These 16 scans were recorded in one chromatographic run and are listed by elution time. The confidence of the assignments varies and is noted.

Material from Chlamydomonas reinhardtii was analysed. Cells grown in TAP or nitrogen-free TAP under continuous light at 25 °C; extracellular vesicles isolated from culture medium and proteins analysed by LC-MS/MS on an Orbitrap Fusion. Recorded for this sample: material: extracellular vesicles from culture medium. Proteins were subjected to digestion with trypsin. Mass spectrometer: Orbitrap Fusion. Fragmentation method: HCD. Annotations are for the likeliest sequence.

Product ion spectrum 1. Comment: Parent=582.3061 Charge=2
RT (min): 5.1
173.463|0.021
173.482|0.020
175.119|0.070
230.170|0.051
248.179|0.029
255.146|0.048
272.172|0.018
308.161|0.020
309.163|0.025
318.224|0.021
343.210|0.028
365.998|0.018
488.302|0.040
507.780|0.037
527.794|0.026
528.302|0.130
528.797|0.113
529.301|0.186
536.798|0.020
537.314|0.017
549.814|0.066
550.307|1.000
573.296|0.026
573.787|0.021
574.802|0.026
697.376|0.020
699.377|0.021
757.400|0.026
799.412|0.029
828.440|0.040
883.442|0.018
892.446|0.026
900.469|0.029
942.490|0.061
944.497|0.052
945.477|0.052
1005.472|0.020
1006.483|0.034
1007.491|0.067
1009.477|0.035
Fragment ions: 550.307 (precursor-CH4SO++) | 175.119 (y1+) | 230.170 (intact tag) | 255.146 (y2-NH3+) | 828.440 (b7-CH4SO+) | 488.302 (a3+) | 343.210 (y3+) | 892.446 (b7+) | 573.296 (precursor-H2O++) | 757.400 (b6-CH4SO+) | 573.787 (precursor-NH3++) | 272.172 (y2+)
Leading candidate: (tmt)-ASQM(ox)ASAPR 45%

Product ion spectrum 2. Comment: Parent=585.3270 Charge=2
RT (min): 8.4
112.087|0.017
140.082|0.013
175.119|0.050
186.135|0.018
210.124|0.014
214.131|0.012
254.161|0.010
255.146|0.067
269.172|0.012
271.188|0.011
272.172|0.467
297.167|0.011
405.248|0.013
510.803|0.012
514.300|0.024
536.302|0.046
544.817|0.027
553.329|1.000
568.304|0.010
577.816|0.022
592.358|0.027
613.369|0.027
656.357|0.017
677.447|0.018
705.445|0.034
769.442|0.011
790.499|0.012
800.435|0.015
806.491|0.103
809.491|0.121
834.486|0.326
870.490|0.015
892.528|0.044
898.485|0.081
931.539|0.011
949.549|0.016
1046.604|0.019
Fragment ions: nothing assigned
Leading candidate: no reliable match

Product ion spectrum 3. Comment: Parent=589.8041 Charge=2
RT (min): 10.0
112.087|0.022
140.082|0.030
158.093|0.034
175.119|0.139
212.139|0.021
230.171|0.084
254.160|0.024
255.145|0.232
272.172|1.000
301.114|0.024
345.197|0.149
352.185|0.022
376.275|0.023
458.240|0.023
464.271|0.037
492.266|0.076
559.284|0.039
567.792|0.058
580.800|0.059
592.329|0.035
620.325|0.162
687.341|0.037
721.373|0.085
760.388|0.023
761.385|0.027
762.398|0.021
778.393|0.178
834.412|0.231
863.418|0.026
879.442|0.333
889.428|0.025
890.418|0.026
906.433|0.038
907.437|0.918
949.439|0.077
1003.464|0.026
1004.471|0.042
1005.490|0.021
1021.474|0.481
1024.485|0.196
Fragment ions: 272.172 (y2+) | 907.437 (b6+) | 879.442 (a6+) | 255.145 (y2-NH3+) | 834.412 (y7+) | 778.393 (b5+) | 620.325 (b3+) | 345.197 (b1+) | 175.119 (y1+) | 721.373 (b4+) | 230.171 (intact tag) | 492.266 (b2+) | 580.800 (precursor-H2O++) | 559.284 (y5+) | 464.271 (a2+) | 687.341 (y6+) | 592.329 (a3+) | 158.093 (y1-NH3+) | 890.418 (b6-NH3+) | 889.428 (b6-H2O+) | 254.160 (y2-H2O+) | 760.388 (b5-H2O+) | 458.240 (y4+) | 112.087 (imm R-NH3)
Leading candidate: (tmt)-DFQTGEPR 98%
Molecular formula: C48[13C]4H80N13[15N]O17
Monoisotopic mass: 1177.5930 Da
From protein: RRM domain-containing protein (CHLRE_01g038650v5, A0A2K3E780)
Organism: Chlamydomonas reinhardtii

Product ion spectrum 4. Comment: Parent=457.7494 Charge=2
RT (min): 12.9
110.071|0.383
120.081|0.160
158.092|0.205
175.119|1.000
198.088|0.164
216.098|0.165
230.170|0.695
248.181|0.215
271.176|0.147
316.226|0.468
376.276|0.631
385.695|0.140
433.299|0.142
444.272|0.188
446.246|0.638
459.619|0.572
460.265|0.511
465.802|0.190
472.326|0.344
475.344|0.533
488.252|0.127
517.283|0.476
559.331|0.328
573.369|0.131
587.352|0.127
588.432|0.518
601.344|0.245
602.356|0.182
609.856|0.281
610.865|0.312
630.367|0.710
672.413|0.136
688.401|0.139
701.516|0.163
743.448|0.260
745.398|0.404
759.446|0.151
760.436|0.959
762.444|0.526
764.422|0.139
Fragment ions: nothing assigned
Leading candidate: no peptide assigned

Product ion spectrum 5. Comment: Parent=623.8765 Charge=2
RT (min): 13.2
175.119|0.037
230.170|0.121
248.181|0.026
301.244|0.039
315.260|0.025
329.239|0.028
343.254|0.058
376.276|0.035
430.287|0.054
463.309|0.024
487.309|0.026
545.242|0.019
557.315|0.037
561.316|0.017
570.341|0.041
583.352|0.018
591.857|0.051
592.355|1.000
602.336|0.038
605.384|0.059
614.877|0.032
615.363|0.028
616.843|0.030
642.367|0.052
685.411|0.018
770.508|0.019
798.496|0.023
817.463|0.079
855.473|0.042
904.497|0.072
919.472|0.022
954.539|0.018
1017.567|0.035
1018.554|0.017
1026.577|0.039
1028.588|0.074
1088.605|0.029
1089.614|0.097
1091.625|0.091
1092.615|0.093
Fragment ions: 230.170 (intact tag) | 817.463 (y6+) | 904.497 (y7+) | 605.384 (y4+) | 343.254 (b1+) | 430.287 (b2+) | 642.367 (b4+) | 376.276 (y1+) | 615.363 (precursor-NH3++) | 315.260 (a1+) | 463.309 (y2+)
Leading candidate: (tmt)-LSPDAASK(tmt) 80%

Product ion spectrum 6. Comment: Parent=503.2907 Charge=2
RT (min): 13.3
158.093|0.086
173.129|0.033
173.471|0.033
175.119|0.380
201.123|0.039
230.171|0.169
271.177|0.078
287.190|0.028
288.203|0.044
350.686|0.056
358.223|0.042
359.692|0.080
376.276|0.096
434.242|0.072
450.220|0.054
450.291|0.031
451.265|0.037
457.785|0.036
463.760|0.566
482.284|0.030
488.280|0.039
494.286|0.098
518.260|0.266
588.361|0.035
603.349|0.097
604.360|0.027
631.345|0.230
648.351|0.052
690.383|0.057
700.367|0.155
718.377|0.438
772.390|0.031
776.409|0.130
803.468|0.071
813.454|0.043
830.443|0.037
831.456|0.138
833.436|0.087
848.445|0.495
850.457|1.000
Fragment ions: 718.377 (b5+) | 175.119 (y1+) | 518.260 (b3+) | 631.345 (b4+) | 230.171 (intact tag) | 700.367 (b5-H2O+) | 831.456 (b6+) | 494.286 (precursor-H2O++) | 603.349 (a4+) | 158.093 (y1-NH3+) | 271.177 (y2-NH3+) | 803.468 (a6+) | 690.383 (a5+) | 648.351 (y5+) | 288.203 (y2+) | 813.454 (b6-H2O+) | 287.190 (b1+)
Leading candidate: (tmt)-GAC(cam)ISLR 95%
Molecular formula: C39[13C]4H77N12[15N]O12S
Monoisotopic mass: 1004.5640 Da

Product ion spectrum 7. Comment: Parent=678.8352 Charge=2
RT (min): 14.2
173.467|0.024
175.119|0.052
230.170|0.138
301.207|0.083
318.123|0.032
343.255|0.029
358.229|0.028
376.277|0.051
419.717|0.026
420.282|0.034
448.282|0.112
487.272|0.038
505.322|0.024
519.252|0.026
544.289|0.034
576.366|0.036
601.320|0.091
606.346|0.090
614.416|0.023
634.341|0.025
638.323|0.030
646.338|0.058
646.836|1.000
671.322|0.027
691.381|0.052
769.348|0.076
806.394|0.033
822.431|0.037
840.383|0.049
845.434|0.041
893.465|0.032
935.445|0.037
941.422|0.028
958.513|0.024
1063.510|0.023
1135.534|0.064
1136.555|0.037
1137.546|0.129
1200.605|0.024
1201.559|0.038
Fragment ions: 646.836 (precursor-CH4SO++) | 230.170 (intact tag) | 606.346 (a3+) | 175.119 (y1+) | 845.434 (b6-CH4SO+) | 487.272 (b2+) | 935.445 (y8-CH4SO+) | 806.394 (y7-CH4SO+) | 318.123 (y2-NH3+) | 358.229 (b1+) | 634.341 (b3+) | 958.513 (b7-CH4SO+)
Leading candidate: (tmt)-QEFM(ox)AGLC(cam)R 60%

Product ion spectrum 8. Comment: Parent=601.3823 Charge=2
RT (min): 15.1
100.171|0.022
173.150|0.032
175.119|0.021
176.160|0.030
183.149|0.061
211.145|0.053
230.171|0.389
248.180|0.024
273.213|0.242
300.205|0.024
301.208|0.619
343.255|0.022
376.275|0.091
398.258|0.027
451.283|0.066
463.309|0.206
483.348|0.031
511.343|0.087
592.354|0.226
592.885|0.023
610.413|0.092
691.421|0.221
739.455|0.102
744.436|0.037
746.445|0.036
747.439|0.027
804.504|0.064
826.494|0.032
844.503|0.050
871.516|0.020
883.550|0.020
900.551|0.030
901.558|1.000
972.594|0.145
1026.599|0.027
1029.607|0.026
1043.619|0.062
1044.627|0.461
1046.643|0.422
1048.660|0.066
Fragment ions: 901.558 (y6+) | 301.208 (b1+) | 230.171 (intact tag) | 273.213 (a1+) | 592.354 (y3+) | 691.421 (y4+) | 463.309 (y2+) | 739.455 (b5+) | 610.413 (b4+) | 376.275 (y1+) | 511.343 (b3+) | 451.283 (y6++) | 804.504 (y5+) | 183.149 (internal PI-CO) | 211.145 (internal PI) | 826.494 (b6+) | 483.348 (a3+) | 398.258 (b2+) | 883.550 (y6-H2O+)
Leading candidate: (tmt)-APIVESK(tmt) 95%
Molecular formula: C49[13C]8H98N10[15N]2O15
Monoisotopic mass: 1200.7484 Da
From protein: cGMP-dependent protein kinase (CPKG1, Q695H0)
Organism: Chlamydomonas reinhardtii

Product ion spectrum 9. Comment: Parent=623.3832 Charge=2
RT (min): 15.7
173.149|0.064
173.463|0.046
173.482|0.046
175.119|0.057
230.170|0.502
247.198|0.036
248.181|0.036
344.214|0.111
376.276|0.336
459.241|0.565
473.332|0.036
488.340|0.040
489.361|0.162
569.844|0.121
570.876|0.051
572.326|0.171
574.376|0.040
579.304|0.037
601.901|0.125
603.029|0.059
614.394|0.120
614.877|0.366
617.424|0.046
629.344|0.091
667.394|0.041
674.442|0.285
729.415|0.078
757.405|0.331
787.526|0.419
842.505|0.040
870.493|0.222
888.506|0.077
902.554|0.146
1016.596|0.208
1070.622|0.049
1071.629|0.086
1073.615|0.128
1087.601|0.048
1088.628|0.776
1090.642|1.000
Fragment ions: 459.241 (b2+) | 230.170 (intact tag) | 787.526 (y5+) | 376.276 (y1+) | 757.405 (b5+) | 674.442 (y4+) | 870.493 (b6+) | 572.326 (b3+) | 489.361 (y2+) | 902.554 (y6+) | 344.214 (b1+) | 629.344 (b4+) | 729.415 (a5+) | 617.424 (y3+)
Leading candidate: (tmt)-NDLGQIK(tmt) 95%
Molecular formula: C49[13C]8H98N12[15N]2O16
Monoisotopic mass: 1244.7494 Da
From protein: Calmodulin (CHLRE_01g003524v5, A0A2K3E512)
Organism: Chlamydomonas reinhardtii

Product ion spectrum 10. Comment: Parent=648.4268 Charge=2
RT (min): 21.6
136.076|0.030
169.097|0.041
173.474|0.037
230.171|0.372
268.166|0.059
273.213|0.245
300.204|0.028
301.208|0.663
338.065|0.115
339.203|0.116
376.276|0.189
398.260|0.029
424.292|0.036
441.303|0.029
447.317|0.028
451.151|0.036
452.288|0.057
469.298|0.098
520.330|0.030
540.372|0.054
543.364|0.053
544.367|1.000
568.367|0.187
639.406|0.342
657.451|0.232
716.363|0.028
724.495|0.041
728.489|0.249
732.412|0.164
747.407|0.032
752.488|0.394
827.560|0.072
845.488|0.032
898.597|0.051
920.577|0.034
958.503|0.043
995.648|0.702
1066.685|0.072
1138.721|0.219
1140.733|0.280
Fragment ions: 544.367 (y3+) | 995.648 (y8+) | 301.208 (b1+) | 752.488 (b6+) | 230.171 (intact tag) | 639.406 (b5+) | 728.489 (y5+) | 273.213 (a1+) | 657.451 (y4+) | 376.276 (y1+) | 568.367 (b4+) | 339.203 (internal PAVA) | 469.298 (b3+) | 827.560 (y6+) | 268.166 (internal PAV) | 452.288 (internal PAVAL) | 540.372 (a4+) | 898.597 (y7+) | 169.097 (internal PA) | 724.495 (a6+) | 920.577 (b8+) | 441.303 (a3+) | 398.260 (b2+) | 447.317 (y2+)
Leading candidate: (tmt)-APAVALPAK(tmt) 99%
Molecular formula: C55[13C]8H108N12[15N]2O14
Monoisotopic mass: 1294.8379 Da
From protein: Centromere protein J C-terminal domain-containing protein (CHLRE_06g303200v5, A0A2K3DR82)
Organism: Chlamydomonas reinhardtii

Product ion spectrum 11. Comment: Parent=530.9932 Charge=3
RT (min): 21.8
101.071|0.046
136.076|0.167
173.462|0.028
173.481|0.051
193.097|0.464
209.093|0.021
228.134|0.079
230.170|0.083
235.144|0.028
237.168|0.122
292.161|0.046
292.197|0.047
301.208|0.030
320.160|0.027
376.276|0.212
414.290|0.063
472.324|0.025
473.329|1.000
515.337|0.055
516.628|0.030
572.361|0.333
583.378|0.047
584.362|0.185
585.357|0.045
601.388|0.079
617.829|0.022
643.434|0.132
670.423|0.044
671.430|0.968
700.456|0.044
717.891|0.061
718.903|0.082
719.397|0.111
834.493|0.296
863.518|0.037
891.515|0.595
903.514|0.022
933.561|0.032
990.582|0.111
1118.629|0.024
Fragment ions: 473.329 (y2+) | 891.515 (b6+) | 376.276 (y1+) | 584.362 (y3-NH3+) | 136.076 (imm Y) | 237.168 (y2++) | 990.582 (b7+) | 230.170 (intact tag) | 601.388 (y3+) | 228.134 (internal VQ) | 583.378 (y3-H2O+) | 101.071 (imm Q) | 700.456 (y4+) | 863.518 (a6+)
Leading candidate: (tmt)-LVYNTAVQPK(tmt) 70%

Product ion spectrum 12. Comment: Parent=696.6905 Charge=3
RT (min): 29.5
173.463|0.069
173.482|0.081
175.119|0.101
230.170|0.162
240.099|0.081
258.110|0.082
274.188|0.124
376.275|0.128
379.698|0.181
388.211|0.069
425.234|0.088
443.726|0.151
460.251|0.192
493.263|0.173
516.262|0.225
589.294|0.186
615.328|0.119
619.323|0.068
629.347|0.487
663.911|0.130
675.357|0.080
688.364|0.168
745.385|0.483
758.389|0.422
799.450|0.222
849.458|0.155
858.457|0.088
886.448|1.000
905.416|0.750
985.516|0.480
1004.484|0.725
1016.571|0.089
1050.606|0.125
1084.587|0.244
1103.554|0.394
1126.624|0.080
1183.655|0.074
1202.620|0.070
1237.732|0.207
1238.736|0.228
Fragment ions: 886.448 (b6+) | 905.416 (y8+) | 1004.484 (y9+) | 629.347 (b4+) | 745.385 (y7+) | 985.516 (b7+) | 758.389 (b5+) | 1103.554 (y10+) | 1084.587 (b8+) | 516.262 (b3+) | 460.251 (y4+) | 589.294 (y5+) | 688.364 (y6+) | 230.170 (intact tag) | 274.188 (y2+) | 175.119 (y1+) | 858.457 (a6+) | 258.110 (internal EQ) | 240.099 (internal EQ-H2O) | 1183.655 (b9+) | 1202.620 (y11+)
Leading candidate: (tmt)-NDGLEQVVVC(cam)GVEGEVR 99%
Molecular formula: C84[13C]4H147N24[15N]O31S
Monoisotopic mass: 2087.0520 Da
From protein: Bardet-Biedl syndrome 2 protein homolog (CHLRE_06g257250v5, A0A2K3DMF6)
Organism: Chlamydomonas reinhardtii

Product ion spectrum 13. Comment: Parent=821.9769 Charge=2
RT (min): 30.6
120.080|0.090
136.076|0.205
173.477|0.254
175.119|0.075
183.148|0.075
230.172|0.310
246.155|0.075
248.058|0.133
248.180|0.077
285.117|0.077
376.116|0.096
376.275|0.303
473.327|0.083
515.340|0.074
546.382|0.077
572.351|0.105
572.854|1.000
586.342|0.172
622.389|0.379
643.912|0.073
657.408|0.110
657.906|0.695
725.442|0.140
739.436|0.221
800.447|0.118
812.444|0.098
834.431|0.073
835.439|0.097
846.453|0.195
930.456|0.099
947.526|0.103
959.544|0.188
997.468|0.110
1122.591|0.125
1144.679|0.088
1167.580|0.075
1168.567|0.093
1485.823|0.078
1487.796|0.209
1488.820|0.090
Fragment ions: nothing assigned
Leading candidate: no confident match

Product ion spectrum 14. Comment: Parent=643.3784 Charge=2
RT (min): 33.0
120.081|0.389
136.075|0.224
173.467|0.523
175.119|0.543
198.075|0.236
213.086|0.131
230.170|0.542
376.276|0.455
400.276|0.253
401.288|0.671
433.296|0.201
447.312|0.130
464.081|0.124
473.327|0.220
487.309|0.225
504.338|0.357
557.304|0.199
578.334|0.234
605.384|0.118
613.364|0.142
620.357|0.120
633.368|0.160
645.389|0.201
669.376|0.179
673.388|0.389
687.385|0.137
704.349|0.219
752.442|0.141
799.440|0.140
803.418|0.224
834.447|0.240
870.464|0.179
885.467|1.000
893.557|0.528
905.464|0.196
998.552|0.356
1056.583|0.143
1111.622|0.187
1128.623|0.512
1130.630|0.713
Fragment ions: 885.467 (b6+) | 401.288 (y3+) | 175.119 (y1+) | 230.170 (intact tag) | 673.388 (b4+) | 998.552 (b7+) | 400.276 (b2+) | 487.309 (b3+) | 645.389 (a4+) | 613.364 (y5+) | 799.440 (y6+)
Leading candidate: (tmt)-GISWPDLLR 85%
Molecular formula: C57[13C]4H97N14[15N]O15
Monoisotopic mass: 1284.7393 Da
From protein: Uncharacterized protein (CHLRE_02g084150v5, A0A2K3E0P6)
Organism: Chlamydomonas reinhardtii

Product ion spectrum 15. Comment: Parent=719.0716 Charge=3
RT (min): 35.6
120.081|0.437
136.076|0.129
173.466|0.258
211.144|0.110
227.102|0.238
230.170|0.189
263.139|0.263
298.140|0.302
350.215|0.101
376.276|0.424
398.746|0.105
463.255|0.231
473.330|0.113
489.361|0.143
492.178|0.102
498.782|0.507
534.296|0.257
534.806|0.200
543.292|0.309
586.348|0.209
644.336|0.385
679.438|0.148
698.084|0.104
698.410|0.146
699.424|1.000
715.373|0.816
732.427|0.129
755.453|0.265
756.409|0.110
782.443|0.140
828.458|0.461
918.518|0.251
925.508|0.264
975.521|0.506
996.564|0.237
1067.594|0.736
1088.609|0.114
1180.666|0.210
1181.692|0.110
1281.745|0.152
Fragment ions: 699.424 (b4+) | 715.373 (y7+) | 1067.594 (b8+) | 975.521 (y9+) | 828.458 (y8+) | 120.081 (imm F) | 644.336 (y6+) | 543.292 (y5+) | 298.140 (internal PEA) | 925.508 (b6+) | 263.139 (y5-H2O++) | 227.102 (internal PE) | 996.564 (b7+) | 1180.666 (b9+) | 586.348 (b3+) | 230.170 (intact tag) | 1088.609 (y10+) | 211.144 (internal LP)
Leading candidate: (tmt)-VQELPEAALFLATPEAAR 99%
Molecular formula: C95[13C]4H160N23[15N]O29
Monoisotopic mass: 2154.1888 Da
From protein: 1-phosphatidylinositol 4-kinase (CHLRE_05g245550v5, A0A2K3DS70)
Organism: Chlamydomonas reinhardtii

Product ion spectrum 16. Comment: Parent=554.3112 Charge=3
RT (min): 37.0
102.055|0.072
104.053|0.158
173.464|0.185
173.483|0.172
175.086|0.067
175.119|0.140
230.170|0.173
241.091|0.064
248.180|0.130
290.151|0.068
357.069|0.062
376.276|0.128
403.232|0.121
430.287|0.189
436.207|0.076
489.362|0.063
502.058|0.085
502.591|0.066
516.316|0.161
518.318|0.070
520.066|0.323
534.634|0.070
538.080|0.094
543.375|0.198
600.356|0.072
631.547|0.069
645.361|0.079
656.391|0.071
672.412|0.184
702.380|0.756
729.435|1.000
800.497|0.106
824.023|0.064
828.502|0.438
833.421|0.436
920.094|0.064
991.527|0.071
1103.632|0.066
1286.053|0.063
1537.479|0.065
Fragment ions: 729.435 (b5+) | 702.380 (y6+) | 828.502 (b6+) | 833.421 (y7+) | 543.375 (b3+) | 430.287 (b2+) | 672.412 (b4+) | 230.170 (intact tag) | 516.316 (y4+) | 104.053 (imm M) | 175.119 (y1+) | 403.232 (y3+) | 645.361 (y5+) | 102.055 (imm E) | 290.151 (y2+)
Leading candidate: (tmt)-TVLEGVMGELLDR 99%
Molecular formula: C69[13C]4H126N17[15N]O23S
Monoisotopic mass: 1659.9068 Da
From protein: Right handed beta helix domain-containing protein (CHLRE_17g731500v5, A0A2K3CR08)
Organism: Chlamydomonas reinhardtii